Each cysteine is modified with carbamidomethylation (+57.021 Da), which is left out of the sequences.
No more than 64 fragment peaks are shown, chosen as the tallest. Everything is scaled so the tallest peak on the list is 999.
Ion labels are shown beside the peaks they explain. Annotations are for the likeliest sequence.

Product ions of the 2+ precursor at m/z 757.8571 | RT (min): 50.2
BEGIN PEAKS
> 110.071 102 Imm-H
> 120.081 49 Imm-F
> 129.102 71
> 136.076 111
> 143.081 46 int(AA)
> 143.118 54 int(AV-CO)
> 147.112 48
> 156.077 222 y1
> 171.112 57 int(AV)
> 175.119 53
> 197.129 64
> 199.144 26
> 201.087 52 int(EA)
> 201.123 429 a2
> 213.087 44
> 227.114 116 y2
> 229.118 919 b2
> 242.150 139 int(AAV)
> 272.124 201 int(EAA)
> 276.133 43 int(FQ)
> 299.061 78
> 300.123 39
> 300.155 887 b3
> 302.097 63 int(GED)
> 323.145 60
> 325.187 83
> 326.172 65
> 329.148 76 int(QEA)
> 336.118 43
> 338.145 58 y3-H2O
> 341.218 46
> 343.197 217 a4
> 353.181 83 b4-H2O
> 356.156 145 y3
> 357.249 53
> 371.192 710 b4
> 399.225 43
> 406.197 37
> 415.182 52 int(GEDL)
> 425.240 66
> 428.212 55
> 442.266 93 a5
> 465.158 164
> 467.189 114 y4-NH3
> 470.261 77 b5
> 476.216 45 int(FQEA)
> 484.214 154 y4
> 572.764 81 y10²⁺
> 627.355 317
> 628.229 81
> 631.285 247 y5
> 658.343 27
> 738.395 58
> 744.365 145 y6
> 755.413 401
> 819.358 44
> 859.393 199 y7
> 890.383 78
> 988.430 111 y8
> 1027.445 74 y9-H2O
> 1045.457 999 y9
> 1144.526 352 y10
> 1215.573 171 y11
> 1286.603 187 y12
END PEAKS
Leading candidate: VEAAVGEDLFQEAH - almost certain, 99%
Formula: C66H99N17O24; Precursor error: -3.5 ppm; From protein: Glutathione S-transferase theta-1 (GSTT1, P30711); Position in protein: 198-211

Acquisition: In terms of species, the sample is from Homo sapiens. Precursor fragmentation: HCD.